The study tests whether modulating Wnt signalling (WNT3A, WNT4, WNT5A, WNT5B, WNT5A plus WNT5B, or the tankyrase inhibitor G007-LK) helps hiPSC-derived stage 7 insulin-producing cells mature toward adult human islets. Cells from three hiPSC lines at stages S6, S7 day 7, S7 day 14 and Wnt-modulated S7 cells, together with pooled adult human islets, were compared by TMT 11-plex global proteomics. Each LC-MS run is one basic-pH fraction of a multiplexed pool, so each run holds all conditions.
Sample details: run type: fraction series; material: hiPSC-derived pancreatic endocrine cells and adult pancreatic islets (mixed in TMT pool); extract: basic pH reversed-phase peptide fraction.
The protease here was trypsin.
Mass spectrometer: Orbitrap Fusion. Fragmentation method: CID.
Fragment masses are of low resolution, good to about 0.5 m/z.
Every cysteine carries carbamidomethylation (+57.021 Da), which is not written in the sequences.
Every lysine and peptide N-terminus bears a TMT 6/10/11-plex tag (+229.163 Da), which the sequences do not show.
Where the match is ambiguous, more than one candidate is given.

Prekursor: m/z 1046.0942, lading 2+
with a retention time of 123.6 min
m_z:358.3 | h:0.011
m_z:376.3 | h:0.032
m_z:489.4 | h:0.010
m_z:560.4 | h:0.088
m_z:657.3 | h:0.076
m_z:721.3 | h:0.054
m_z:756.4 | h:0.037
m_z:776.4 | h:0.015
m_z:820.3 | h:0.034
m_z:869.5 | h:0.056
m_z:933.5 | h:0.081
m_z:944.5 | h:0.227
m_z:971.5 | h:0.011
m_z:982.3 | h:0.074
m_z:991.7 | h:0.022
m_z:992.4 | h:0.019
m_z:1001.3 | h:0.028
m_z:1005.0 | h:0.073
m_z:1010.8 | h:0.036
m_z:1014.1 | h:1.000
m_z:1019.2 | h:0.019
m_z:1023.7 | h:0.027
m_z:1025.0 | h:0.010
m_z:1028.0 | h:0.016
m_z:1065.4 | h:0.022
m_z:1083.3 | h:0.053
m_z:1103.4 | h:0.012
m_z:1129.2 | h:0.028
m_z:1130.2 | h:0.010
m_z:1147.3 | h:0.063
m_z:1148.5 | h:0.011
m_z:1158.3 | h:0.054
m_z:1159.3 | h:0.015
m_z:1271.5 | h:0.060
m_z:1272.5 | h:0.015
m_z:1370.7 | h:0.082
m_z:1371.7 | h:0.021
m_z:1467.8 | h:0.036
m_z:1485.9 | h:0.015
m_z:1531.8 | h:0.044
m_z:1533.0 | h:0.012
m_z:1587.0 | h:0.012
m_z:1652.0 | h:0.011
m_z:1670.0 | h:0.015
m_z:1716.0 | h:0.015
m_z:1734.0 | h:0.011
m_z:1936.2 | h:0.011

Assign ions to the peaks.
944.5 = y7; 560.4 = y3; 1370.7 = y11; 933.5 = b6; 657.3 = y4-H2O; 1271.5 = y10; 721.3 = b4; 1531.8 = b12; 1467.8 = y12-H2O; 820.3 = b5; 376.3 = y1; 1371.7 = y11 isotope; 776.4 = y5; 1272.5 = y10 isotope; 1533.0 = b12 isotope; 489.4 = y2

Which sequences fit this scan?
* QM[Oxidation]TDVLLTPATDALK: near certain

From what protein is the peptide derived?
Nuclear pore complex protein Nup93 (NUP93, Q8N1F7), residues 229 to 243.